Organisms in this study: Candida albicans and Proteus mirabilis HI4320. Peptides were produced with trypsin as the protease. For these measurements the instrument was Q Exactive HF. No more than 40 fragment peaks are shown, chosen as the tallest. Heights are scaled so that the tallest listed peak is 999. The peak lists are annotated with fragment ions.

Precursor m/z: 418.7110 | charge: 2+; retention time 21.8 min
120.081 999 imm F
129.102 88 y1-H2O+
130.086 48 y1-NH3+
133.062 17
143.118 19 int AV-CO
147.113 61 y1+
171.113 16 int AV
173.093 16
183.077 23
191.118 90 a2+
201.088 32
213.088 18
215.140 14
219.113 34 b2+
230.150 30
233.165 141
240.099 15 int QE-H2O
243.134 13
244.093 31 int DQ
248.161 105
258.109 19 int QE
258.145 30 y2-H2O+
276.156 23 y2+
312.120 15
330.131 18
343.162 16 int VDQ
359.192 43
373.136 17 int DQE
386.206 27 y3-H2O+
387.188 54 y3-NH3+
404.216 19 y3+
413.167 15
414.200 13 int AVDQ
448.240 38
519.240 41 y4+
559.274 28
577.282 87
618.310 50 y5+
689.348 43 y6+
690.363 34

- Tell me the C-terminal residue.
  Residue: lysine (K).

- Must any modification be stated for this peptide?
  Negative.

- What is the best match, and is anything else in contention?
  FAVDQEK
Est. probability: 0.99

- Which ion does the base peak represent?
  For m/z 120.081, the assignment is imm F: the immonium ion of phenylalanine.

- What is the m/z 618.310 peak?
  The peak at m/z 618.310 is assigned to y5+, which represents the last 5 residues (VDQEK), charge 1+.

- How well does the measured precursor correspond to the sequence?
  The m/z should be 418.7111 in theory, so the error is -0.2 ppm.

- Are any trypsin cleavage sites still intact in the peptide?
  None.